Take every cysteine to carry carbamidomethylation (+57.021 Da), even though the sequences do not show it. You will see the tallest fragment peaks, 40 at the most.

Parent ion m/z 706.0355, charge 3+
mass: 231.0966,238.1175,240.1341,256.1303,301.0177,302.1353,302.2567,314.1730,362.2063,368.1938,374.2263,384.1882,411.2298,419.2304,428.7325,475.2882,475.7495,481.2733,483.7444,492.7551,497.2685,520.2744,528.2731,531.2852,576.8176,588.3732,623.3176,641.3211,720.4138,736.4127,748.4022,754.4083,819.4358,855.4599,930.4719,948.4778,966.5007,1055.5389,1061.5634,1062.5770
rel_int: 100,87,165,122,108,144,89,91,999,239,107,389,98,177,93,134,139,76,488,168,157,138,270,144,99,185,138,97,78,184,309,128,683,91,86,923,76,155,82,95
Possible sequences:
* (+42.01)-VNQIGSITEAIEACLLSQK 0.85
* something unlisted 0.15
Mods: acetylation on the N-terminus; Theoretical neutral mass: 2115.0882 Da; Share of listed intensity explained: 68%; From protein: Enolase (ENO, Q8IJN7); Organism: Plasmodium falciparum; Measured neutral mass: 2115.085 Da; Order not fixed by the main ion series: V1-N2, G5-S6, E9-A10, S17-K19
Matched peaks:
- TE internal, 231.0966
- b2-18, 238.1175
- b2, 256.1303
- TEA internal, 302.1353
- EAI internal, 314.1730
- y3, 362.2063
- b3, 384.1882
- y4, 475.2882
- b4, 497.2685
- y9^2, 531.2852
- y5, 588.3732
- b6-18, 623.3176
- b6, 641.3211
- b7-18, 736.4127
- y6, 748.4022
- b7, 754.4083
- y7, 819.4358
- b8, 855.4599
- y8-18, 930.4719
- y8, 948.4778
- b9-18, 966.5007
- b10, 1055.5389
- y9, 1061.5634

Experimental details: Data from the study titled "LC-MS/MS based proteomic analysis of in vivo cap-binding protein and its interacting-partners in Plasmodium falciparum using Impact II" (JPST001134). The sample was taken from Plasmodium falciparum 3D7. Sample details: strain: 3D7. Protein digestion was performed with trypsin. These spectra were measured on impact II.